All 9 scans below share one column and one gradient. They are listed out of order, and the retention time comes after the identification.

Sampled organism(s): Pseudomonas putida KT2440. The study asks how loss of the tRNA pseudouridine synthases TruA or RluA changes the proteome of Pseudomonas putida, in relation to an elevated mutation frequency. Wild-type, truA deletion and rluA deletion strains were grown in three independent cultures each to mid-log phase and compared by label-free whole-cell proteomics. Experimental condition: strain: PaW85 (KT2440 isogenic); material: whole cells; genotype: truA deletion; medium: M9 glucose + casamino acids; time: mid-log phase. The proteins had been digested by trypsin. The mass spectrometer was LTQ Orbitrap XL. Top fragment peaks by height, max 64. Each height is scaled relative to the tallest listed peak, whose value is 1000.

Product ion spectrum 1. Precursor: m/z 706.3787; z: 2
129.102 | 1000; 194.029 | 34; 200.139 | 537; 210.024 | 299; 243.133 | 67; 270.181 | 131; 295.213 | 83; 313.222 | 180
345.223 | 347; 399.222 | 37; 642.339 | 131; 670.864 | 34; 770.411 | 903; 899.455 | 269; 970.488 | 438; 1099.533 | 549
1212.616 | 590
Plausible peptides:
1. AKLEAEPVNDGLR | almost certain
Labelled peaks:
b2+ 200.139
internal-LE 243.133
b3-H2O+ 295.213
b3+ 313.222
y3+ 345.223
b6+ 642.339
y12++ 670.864
y7+ 770.411
y8+ 899.455
y9+ 970.488
y10+ 1099.533
y11+ 1212.616
Elution time: 72.7 minutes

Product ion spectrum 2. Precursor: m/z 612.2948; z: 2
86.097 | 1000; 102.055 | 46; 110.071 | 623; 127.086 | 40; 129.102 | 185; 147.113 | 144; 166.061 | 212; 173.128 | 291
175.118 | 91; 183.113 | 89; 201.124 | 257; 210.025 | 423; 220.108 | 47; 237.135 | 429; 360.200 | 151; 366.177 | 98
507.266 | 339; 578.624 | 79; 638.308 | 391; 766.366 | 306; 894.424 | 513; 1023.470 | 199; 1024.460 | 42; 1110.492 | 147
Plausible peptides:
1. LSEGAQMFANR | almost certain
Labelled peaks:
imm L/I 86.097
imm E 102.055
a2+ 173.128
y1+ 175.118
b2-H2O+ 183.113
b2+ 201.124
y3+ 360.200
y4+ 507.266
y5+ 638.308
y6+ 766.366
y8+ 894.424
y9+ 1023.470
y10+ 1110.492
Elution time: 98.7 minutes

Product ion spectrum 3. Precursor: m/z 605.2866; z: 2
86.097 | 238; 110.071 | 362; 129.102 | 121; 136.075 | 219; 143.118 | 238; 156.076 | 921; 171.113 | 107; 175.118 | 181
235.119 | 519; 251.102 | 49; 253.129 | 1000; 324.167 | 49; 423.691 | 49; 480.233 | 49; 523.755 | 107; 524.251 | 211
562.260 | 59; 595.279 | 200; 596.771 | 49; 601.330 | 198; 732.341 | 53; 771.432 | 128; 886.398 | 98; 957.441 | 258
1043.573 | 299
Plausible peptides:
1. YSLNHAAEAPH | almost certain
Labelled peaks:
imm L/I 86.097
imm H 110.071
imm Y 136.075
y1+ 156.076
y2-H2O+ 235.119
b2+ 251.102
y2+ 253.129
y3+ 324.167
y8++ 423.691
y9++ 480.233
y10++ 523.755
y5+ 524.251
y6+ 595.279
prec-NH3++ 596.771
y7+ 732.341
b8+ 886.398
b9+ 957.441
Elution time: 55.4 minutes

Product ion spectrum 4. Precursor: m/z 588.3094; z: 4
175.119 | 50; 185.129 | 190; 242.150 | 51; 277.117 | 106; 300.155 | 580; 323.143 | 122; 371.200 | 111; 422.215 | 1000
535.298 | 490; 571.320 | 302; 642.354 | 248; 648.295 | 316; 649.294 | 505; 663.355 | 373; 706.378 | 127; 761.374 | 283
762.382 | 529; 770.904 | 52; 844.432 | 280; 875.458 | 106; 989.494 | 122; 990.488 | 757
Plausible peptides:
1. HGQVLQFELDKDGQLASLHSK | highly likely
Labelled peaks:
internal-LA 185.129
internal-LQ 242.150
internal-FE 277.117
b3+ 323.143
y3+ 371.200
b4+ 422.215
b5+ 535.298
y5+ 571.320
y6+ 642.354
b6+ 663.355
y13++ 706.378
y14-NH3++ 762.382
y14++ 770.904
y15++ 844.432
Elution time: 132.1 minutes

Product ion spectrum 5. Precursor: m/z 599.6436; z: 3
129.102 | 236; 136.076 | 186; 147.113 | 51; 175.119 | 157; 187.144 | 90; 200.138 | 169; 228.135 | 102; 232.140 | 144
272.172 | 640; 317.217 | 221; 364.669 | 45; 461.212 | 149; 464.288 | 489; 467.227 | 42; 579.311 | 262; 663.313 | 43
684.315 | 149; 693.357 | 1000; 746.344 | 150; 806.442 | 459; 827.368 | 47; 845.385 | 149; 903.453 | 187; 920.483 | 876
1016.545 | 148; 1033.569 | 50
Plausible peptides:
1. AGFNATTTLNLNDFGIK | almost certain
Labelled peaks:
y1-H2O+ 129.102
y1+ 147.113
internal-LN-CO 200.138
internal-LN 228.135
y3+ 317.217
b5+ 461.212
y4+ 464.288
y5+ 579.311
b7+ 663.313
y6+ 693.357
b8-H2O+ 746.344
y7+ 806.442
y8-NH3+ 903.453
y8+ 920.483
y9-NH3+ 1016.545
y9+ 1033.569
Elution time: 202.9 minutes

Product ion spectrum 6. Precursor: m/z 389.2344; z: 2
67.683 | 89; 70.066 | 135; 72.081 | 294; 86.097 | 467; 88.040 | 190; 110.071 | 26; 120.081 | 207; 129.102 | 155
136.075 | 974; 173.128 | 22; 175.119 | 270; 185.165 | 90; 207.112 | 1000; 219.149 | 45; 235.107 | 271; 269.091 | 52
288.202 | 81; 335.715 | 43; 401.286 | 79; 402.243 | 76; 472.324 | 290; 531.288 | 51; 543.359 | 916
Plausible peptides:
1. AYAAIIR | almost certain
Labelled peaks:
imm L/I 86.097
imm Y 136.075
y1+ 175.119
a2+ 207.112
b2+ 235.107
y2+ 288.202
y3+ 401.286
y4+ 472.324
y5+ 543.359
Elution time: 80.6 minutes

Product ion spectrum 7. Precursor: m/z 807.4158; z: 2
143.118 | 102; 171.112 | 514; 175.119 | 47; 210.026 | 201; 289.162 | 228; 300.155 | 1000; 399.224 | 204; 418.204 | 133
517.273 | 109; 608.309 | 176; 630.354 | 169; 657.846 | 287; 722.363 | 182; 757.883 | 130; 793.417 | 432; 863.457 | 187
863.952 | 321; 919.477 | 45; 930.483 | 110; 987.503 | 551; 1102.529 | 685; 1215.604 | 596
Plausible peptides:
1. VAEVLDGHYLVENR | almost certain
Labelled peaks:
a2+ 143.118
b2+ 171.112
y1+ 175.119
y2+ 289.162
b3+ 300.155
b4+ 399.224
y3+ 418.204
y4+ 517.273
y10++ 608.309
y5+ 630.354
y11++ 657.846
y12++ 722.363
y13++ 757.883
y6+ 793.417
y7+ 930.483
y8+ 987.503
y9+ 1102.529
y10+ 1215.604
Elution time: 122.3 minutes

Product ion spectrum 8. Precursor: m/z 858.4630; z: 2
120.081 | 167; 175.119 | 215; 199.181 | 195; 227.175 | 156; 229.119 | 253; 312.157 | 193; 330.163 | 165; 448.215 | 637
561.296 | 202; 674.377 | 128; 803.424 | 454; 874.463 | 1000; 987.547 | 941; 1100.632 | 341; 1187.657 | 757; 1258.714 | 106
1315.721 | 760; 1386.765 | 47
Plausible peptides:
1. LDTAGASLLAELLGSER | almost certain
Labelled peaks:
y1+ 175.119
internal-LL-CO 199.181
internal-LL 227.175
b2+ 229.119
b3-H2O+ 312.157
b3+ 330.163
y4+ 448.215
y5+ 561.296
y6+ 674.377
y7+ 803.424
y8+ 874.463
y9+ 987.547
y10+ 1100.632
y11+ 1187.657
y12+ 1258.714
y13+ 1315.721
y14+ 1386.765
Elution time: 252.4 minutes

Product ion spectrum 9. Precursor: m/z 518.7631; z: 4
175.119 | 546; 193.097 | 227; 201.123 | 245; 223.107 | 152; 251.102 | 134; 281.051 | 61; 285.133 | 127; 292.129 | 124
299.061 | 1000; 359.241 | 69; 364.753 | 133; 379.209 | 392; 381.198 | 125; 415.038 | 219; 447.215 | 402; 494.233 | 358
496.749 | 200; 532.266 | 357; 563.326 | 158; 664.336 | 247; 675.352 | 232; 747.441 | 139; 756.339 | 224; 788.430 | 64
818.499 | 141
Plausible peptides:
1. HFLETQHVAFTPGLDFGR | almost certain
Labelled peaks:
y1+ 175.119
b2+ 285.133
y3+ 379.209
y7++ 381.198
b7++ 447.215
y4+ 494.233
b8++ 496.749
b9++ 532.266
y6+ 664.336
Elution time: 158.3 minutes